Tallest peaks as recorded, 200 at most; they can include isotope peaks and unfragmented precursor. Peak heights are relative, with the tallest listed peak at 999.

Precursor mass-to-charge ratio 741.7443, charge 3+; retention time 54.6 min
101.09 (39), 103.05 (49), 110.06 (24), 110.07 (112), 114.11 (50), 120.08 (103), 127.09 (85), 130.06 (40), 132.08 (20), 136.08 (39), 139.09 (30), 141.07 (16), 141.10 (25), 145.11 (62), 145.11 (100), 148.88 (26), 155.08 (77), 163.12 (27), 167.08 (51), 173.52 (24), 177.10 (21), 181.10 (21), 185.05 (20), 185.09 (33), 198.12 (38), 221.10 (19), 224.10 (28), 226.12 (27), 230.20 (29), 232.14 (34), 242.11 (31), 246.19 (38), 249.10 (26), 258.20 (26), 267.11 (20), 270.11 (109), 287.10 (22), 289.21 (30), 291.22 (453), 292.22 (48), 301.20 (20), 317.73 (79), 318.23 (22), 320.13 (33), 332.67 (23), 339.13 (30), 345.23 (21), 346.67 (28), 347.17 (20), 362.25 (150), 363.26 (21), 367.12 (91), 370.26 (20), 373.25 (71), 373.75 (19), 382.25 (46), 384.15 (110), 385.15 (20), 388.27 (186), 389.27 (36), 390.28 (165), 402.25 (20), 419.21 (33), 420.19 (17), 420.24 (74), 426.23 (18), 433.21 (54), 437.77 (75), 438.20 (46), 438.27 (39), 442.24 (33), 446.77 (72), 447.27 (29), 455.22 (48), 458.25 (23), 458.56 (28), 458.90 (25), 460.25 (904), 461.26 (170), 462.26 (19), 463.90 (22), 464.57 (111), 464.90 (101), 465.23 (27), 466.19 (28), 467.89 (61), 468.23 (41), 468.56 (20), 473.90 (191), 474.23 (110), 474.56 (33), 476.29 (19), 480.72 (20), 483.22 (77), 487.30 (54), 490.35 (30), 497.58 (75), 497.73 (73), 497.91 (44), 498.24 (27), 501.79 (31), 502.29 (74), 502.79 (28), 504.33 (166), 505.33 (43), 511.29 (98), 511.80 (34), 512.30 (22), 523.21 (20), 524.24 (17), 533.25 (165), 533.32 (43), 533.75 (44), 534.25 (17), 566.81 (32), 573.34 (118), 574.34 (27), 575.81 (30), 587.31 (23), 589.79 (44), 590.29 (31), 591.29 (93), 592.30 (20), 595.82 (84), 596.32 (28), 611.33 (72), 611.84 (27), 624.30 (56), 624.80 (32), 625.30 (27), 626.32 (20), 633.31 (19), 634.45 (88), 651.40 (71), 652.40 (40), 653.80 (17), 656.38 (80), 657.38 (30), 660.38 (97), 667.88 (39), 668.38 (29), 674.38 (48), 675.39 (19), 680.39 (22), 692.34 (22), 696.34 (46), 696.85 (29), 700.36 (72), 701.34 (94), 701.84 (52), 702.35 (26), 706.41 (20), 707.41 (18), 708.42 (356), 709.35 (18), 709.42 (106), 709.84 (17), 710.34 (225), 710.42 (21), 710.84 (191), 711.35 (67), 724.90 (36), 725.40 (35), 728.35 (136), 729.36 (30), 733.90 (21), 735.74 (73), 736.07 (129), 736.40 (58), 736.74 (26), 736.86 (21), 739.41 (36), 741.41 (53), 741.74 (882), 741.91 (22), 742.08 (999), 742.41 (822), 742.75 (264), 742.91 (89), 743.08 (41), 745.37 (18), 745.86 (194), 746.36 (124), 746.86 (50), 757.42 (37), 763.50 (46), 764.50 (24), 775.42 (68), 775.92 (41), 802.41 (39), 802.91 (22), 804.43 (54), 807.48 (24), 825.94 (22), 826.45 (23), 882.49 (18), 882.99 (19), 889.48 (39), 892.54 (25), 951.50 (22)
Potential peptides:
1. [iTRAQ4plex]-ISDLTTNLAEEEEK[iTRAQ4plex]AK[iTRAQ4plex], 99%
Chemical formula: C87[13C]9H163N22[15N]3O34
Mass error: +4.6 ppm
Intensity explained: 48%
Bond coverage: 15 of 15
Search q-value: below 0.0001
From protein: Myosin-11 (MYH11, P35749)
Location: 1008-1023
Protein's organism: Homo sapiens
Explained peaks:
- y_1, 291.22
- y_2, 362.25
- y_3, 634.45
- y_3(2+), 317.73
- y_4, 763.50
- y_4(2+), 382.25
- y_5, 892.54
- y_5(2+), 446.77
- y_6(2+), 511.29
- y_7(2+), 575.81
- y_8(2+), 611.33
- y_9(2+), 667.88
- y_10(2+), 724.90
- y_12(2+), 825.94
- y_13(2+), 882.49
- b_1, 258.20
- b_2, 345.23
- b_3, 460.25
- b_4, 573.34
- b_5, 674.38
- b_7, 889.48
- y_4-H2O(2+), 373.25
- y_5-H2O(2+), 437.77
- y_6-H2O(2+), 502.29
- y_7-H2O(2+), 566.81
- b_3-H2O, 442.24
- b_5-H2O, 656.38
- b_6-H2O, 757.42
- a_1, 230.20
- precursor-H2O(3+), 735.74
- precursor-NH3(3+), 736.07
- precursor(3+), 741.74
- reporter ion, 114.11
- y_1 M+1, 292.22
- y_3(2+) M+1, 318.23
- y_2 M+1, 363.26
- y_4-H2O(2+) M+1, 373.75
- y_5-H2O(2+) M+1, 438.27
- y_5(2+) M+1, 447.27
- b_3 M+1, 461.26
- b_3 M+2, 462.26
- y_6-H2O(2+) M+1, 502.79
- y_6(2+) M+1, 511.80
- y_6(2+) M+2, 512.30
- b_4 M+1, 574.34
- y_8(2+) M+1, 611.84
- b_5-H2O M+1, 657.38
- y_9(2+) M+1, 668.38
- b_5 M+1, 675.39
- y_10(2+) M+1, 725.40
- precursor-NH3(3+) M+1, 736.40
- precursor-NH3(3+) M+2, 736.74
- precursor(3+) M+1, 742.08
- precursor(3+) M+2, 742.41
- precursor(3+) M+3, 742.75
- y_4 M+1, 764.50
- y_12(2+) M+1, 826.45
- y_13(2+) M+1, 882.99

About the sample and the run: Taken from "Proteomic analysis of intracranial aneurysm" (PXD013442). Species sampled: Homo sapiens. The sample: material: brain vessel tissue; groups in itraq mix: control and three intracranial aneurysm subgroups (pooled). Digestion: trypsin. Acquired on LTQ Orbitrap with HCD.